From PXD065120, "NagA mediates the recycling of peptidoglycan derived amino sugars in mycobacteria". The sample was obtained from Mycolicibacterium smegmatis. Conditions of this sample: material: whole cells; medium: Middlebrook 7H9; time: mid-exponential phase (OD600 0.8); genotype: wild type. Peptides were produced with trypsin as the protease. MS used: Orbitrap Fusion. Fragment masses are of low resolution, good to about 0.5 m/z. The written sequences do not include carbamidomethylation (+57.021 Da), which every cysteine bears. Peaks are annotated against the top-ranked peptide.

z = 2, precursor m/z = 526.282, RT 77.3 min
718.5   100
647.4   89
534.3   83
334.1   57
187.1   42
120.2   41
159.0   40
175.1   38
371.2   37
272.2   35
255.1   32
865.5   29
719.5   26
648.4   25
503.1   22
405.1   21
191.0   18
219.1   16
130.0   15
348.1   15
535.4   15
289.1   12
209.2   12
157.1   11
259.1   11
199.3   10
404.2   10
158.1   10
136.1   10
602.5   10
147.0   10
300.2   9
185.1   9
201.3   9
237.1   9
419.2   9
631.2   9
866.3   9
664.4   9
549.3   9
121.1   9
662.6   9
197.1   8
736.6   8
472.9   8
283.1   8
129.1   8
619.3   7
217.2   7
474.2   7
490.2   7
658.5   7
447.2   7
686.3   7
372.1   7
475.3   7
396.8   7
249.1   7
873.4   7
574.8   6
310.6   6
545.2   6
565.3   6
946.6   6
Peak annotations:
mz,ion
175.1,y1 +R
272.2,y2 +P
371.2,y3 +V
534.3,y4 +Y
647.4,y5 +L
718.5,y6 +A
865.5,y7 +F
187.1,b2 +DA
334.1,b3 +F
405.1,b4 +A
157.1,y1-H2O
159.0,a2
490.2,a5
120.2,imm F
136.1,imm Y
372.1,y3 isotope
535.4,y4 isotope
648.4,y5 isotope
719.5,y6 isotope
866.3,y7 isotope
Best hit: DAFALYVPR (prob. 99%)
Formula: C50H74N12O13 | Monoisotopic mass: 1050.5498 Da | Share of listed intensity explained: 63% | Bond coverage: 7 of 8 | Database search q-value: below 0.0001 | Order taken from the database: D1-A2